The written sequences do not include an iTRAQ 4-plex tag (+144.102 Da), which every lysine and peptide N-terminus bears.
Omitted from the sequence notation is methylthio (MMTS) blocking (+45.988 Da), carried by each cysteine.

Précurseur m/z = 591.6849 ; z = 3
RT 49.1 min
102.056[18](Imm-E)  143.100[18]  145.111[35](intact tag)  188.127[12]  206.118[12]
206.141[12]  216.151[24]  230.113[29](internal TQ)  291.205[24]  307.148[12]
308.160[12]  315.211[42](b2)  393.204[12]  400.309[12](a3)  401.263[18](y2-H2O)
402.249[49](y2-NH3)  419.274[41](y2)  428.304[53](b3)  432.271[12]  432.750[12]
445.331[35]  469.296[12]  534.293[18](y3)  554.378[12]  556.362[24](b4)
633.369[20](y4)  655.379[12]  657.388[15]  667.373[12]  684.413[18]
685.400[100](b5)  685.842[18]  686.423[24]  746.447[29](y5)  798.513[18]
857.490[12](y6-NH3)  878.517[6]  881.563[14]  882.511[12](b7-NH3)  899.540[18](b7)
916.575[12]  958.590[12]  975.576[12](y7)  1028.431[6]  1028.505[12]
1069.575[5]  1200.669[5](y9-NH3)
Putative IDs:
1. AVLQEITQIVDQK (high)
Modifications: only the fixed ones
Calculated mass: 1772.0287 Da
Matched intensity: 58%
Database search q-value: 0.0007
Precursor neutral mass: 1772.033 Da
Order taken from the database: A1-V2, Q12-K13

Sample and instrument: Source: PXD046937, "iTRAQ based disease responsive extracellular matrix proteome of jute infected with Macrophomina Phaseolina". The sample originates from Corchorus olitorius. ECM proteins extracted with CaCl2 buffer from seedlings, acetone washed, trypsin digested, iTRAQ 4-plex labelled, pooled, SCX fractionated into 8 fractions, nanoLC-MS/MS on TripleTOF 6600 in IDA mode. The sample: run type: fraction series; material: seedling extracellular matrix; extract: CaCl2-extracted cell wall proteins; itraq mix: uninfected control (114), Macrophomina phaseolina infected 24 h (115), 48 h (116), 96 h (117); fraction: SCX fraction 2. Proteins were proteolysed with trypsin. The instrument was TripleTOF 6600.